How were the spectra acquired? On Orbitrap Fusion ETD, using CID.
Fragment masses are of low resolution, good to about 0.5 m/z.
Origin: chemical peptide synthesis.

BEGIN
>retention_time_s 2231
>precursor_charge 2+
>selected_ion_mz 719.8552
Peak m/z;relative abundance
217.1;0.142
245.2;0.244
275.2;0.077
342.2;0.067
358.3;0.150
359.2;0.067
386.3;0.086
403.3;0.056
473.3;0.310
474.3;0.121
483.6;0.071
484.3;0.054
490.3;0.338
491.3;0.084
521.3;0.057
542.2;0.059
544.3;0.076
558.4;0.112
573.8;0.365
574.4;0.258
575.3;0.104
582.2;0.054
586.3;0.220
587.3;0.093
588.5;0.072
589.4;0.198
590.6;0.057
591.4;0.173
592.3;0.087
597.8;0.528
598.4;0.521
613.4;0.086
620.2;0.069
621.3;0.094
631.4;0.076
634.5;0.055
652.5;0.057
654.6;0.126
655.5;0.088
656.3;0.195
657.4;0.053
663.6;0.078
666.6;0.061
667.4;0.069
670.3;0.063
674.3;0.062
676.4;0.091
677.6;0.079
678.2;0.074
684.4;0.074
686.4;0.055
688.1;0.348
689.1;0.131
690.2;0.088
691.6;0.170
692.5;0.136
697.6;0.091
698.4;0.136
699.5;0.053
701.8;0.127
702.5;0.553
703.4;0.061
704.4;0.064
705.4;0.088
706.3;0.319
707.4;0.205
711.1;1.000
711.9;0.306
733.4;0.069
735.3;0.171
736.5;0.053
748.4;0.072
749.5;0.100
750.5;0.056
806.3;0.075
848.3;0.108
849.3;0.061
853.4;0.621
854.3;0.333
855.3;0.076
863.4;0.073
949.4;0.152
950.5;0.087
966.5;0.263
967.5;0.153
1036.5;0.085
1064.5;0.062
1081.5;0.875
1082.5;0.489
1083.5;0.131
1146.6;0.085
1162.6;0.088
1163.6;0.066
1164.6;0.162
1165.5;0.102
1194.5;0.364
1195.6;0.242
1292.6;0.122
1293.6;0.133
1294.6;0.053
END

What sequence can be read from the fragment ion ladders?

Precursor m/z 719.8552 at 2+ works out to 1437.696 Da neutral mass.

y series from the C-terminal end, starting value H2O + H+ (19.018):
y2 275.2: +256.2 = a gap consistent with K/Q + K/Q
y3 403.3: +128.1 = K/Q
y4 490.3: +87.0 = S
y5 591.4: +101.1 = T
y6 706.3: +114.9 = D
y7 853.4: +147.1 = a gap consistent with F, or M(+15.99)
y8 966.5: +113.1 = L/I
y9 1081.5: +115.0 = D
y10 1194.5: +113.0 = L/I
Subtracting the last y ion from MH+: 244.2 = perhaps D + E, or F + P, or L/I + M, or M(+15.99) + P (order unknown)

The b series goes from the N-terminus, and its starting value is a proton (1.007):
b2 245.2: +244.2 = perhaps D + E, or F + P, or L/I + M, or M(+15.99) + P (order unknown)
b3 358.3: +113.1 = L/I
b4 473.3: +115.0 = D
b5 586.3: +113.0 = L/I
b6 733.4: +147.1 = a gap consistent with F, or M(+15.99)
b7 848.3: +114.9 = D
b8 949.4: +101.1 = T
b9 1036.5: +87.1 = S
b10 1164.6: +128.1 = K/Q
b11 1292.6: +128.0 = K/Q
Remaining mass between the last b ion and MH+ - H2O: 128.1 = K/Q

These steps get as far as <gap 244.2>LDL<gap 147.1>DTS(K/Q)(K/Q)(K/Q), leaving the gaps open. L = Leu or Ile.

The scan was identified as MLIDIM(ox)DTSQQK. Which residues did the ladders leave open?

244.2 Da is ML, whose residues add up to 244.125.
147.1 Da is M(ox), whose residues add up to 147.035.
Total: 1437.684 Da calculated, 1437.696 Da from the precursor.

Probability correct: 99%
Fragment ions:
217.1  a2
245.2  b2
275.2  y2
358.3  b3
386.3  y3-17
403.3  y3
473.3  b4
474.3  b4 13C
490.3  y4
491.3  y4 13C
558.4  a5
586.3  b5
587.3  b5 13C
591.4  y5
592.3  y5 13C
597.8  y10^2+
654.6  y11^2+
705.4  a6
706.3  y6
711.1  parent-18^2+
733.4  b6
848.3  b7
849.3  b7 13C
853.4  y7
854.3  y7 13C
949.4  b8
950.5  b8 13C
966.5  y8
967.5  y8 13C
1036.5  b9
1064.5  y9-17
1081.5  y9
1082.5  y9 13C
1146.6  b10-18
1164.6  b10
1165.5  b10 13C
1194.5  y10
1195.6  y10 13C
1292.6  b11